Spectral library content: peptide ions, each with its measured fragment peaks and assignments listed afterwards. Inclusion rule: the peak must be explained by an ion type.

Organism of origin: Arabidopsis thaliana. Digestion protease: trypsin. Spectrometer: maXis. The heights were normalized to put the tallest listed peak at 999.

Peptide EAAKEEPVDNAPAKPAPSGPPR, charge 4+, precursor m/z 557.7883
297.191 107 internal PAK
305.668 97 y6++
312.154 43 internal PVD
369.224 52 y3+
389.712 43 y8++
426.245 98 y4+
453.762 147 y9++
465.278 87 internal PAKPA
484.236 45 internal KEEP
511.252 42 b5-H2O+
513.278 111 y5+
537.805 347 y11++
610.329 225 y6+
630.346 36 y13++
640.294 297 b6-H2O+
658.303 124 b6+
678.851 36 y14-H2O++
681.364 68 y7+
687.859 58 y14++
778.421 999 y8+
836.411 71 b8-H2O+
854.422 39 b8+
906.517 92 y9+
951.439 80 b9-H2O+
969.457 67 b9+
1074.602 49 y11+
ID confidence: confident

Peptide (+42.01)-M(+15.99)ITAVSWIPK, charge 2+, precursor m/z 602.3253
244.164 999 y2+
303.140 302 b2+
357.251 539 y3+
373.185 416 internal VSW
386.175 815 b3-H2O+
457.213 640 b4-H2O+
630.354 234 y5+
800.465 409 y7+
901.521 616 y8+
ID confidence: confident

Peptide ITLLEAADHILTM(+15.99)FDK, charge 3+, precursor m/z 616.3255
215.138 238 b2+
227.175 201 internal LL
243.134 133 internal LE
262.141 107 y2+
310.211 490 b3-H2O+
328.223 317 b3+
409.208 129 y3+
556.240 208 y4+
603.792 108 y10++
639.311 280 y11++
657.292 223 y5+
671.838 192 y12-CH4SO++
703.834 738 y12++
760.379 600 y13++
770.382 261 y6+
816.916 999 y14++
819.458 104 y7-CH4SO+
835.443 298 y15-CH4SO++
867.440 477 y15++
1071.547 131 y9-CH4SO+
1135.547 204 y9+
1277.631 140 y11+
ID confidence: confident